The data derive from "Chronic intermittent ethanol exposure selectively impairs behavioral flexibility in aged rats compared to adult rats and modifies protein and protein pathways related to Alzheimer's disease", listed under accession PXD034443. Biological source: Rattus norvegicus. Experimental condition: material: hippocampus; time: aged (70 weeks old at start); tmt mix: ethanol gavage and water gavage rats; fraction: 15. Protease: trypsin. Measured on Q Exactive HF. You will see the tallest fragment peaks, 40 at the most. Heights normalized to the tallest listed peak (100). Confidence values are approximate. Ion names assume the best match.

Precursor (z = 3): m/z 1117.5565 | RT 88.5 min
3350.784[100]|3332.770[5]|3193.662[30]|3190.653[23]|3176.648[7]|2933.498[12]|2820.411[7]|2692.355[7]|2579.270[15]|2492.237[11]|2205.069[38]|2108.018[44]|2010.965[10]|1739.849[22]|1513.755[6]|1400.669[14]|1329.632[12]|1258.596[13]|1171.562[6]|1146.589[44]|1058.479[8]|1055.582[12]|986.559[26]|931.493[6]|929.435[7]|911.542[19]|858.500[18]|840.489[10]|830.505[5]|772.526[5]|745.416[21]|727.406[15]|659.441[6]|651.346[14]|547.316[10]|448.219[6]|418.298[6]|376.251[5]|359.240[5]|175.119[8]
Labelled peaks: 175.119 y1 | 359.240 y3 | 651.346 y5 | 929.435 y7 | 1058.479 y8 | 1171.562 y9 | 1258.596 y10 | 1329.632 y11 | 1400.669 y12 | 1513.755 y13 | 1739.849 y15 | 2010.965 y18 | 2108.018 y19 | 2205.069 y20 | 376.251 b1 | 547.316 b4 | 745.416 b6 | 858.500 b7 | 986.559 b8 | 1146.589 b9 | 727.406 b6-H2O | 840.489 b7-H2O | 830.505 a7
Putative peptide: (+304.21)-AGGGPTLQC(+57.02)PPPSSPEIAASLEYDYEAIR
Probability correct: 0.99
Alternative assignments: n/a
Calculated mass: 3349.6461 Da
Share of listed intensity explained: 57%
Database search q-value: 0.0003
Taxon: Rattus norvegicus
Residues the ladder does not order: P5-T6, P12-S14, P15-E16, Y23-D24, Y25-E26, A27-I28